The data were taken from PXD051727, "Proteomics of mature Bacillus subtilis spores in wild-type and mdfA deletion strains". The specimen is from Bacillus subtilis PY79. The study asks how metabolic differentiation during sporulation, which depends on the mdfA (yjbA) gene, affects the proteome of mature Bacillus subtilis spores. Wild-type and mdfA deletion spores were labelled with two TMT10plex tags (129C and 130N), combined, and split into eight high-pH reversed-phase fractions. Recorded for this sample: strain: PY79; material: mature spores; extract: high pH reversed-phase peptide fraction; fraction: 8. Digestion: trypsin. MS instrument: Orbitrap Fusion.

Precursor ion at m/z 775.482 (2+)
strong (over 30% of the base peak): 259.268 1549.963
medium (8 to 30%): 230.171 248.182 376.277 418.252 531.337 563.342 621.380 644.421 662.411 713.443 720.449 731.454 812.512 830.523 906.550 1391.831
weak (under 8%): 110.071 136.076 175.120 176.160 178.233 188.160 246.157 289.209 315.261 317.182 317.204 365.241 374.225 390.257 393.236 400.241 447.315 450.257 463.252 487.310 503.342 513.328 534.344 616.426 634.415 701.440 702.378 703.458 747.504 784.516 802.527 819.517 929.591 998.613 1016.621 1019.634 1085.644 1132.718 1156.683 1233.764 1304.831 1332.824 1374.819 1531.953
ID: [TMT6plex]-STLLSVVSSAK[TMT6plex]
Match confidence: near certain, 99%
Could also be: n/a
PTMs: a TMT 6/10/11-plex tag on the N-terminus and a TMT 6/10/11-plex tag on K11
Cleavages seen: 10 of 10
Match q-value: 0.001
Protein: GTPase Obg (obg, P20964)
Position in protein: 172-182
Taxon: Bacillus subtilis
Residues the ladder does not order: none
Fragment matches: y1 376.277; y2 447.315; y3 534.344; y4 621.380; y5 720.449; y6 819.517; y7 906.550; y8 1019.634; y9 1132.718; y10 1233.764; b1 317.204; b2 418.252; b3 531.337; b4 644.421; b5 731.454; b6 830.523; b7 929.591; b8 1016.621; b2-H2O 400.241; b3-H2O 513.328; b5-H2O 713.443; b6-H2O 812.512; b8-H2O 998.613; b9-H2O 1085.644; b10-H2O 1156.683; a1 289.209; a2 390.257; a3 503.342; a4 616.426; a5 703.458; a6 802.527; parent 1549.963; tag ion 230.171